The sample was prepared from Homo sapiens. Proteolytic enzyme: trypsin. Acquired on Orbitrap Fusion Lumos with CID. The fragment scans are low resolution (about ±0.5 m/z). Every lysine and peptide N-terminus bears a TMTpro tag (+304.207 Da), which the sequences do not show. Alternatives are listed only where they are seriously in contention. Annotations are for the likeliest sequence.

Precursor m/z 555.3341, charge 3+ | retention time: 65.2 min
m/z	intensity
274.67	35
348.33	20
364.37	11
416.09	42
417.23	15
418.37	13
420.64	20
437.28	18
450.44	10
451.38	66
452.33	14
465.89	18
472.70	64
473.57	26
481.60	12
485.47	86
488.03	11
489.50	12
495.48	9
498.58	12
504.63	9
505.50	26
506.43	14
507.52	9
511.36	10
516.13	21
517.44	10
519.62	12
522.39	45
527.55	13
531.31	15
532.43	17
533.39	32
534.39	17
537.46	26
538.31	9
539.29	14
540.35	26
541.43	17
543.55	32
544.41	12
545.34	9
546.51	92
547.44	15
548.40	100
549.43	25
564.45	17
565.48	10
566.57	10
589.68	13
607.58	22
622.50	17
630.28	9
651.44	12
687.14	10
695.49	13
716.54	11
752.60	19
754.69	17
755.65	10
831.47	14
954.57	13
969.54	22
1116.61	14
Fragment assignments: 451.38 y1, 548.40 y2, 274.67 y2^2, 695.49 y3, 348.33 y3^2, 533.39 b2, 364.37 b4^2, 969.54 b6, 485.47 b6^2, 1116.61 b7, 607.58 b8^2, 452.33 y1+i, 549.43 y2+i
Likeliest peptide: DIPPLEFPK
Conf.: 0.99
Mods: only the fixed ones; Formula: C67[13C]14H128N12[15N]4O20; Mass error: -2.2 ppm; Matched intensity: 33%; Taxon: Homo sapiens; Observed mass: 1662.980 Da; Order not shown by the fragments: D1-I2, L5-E6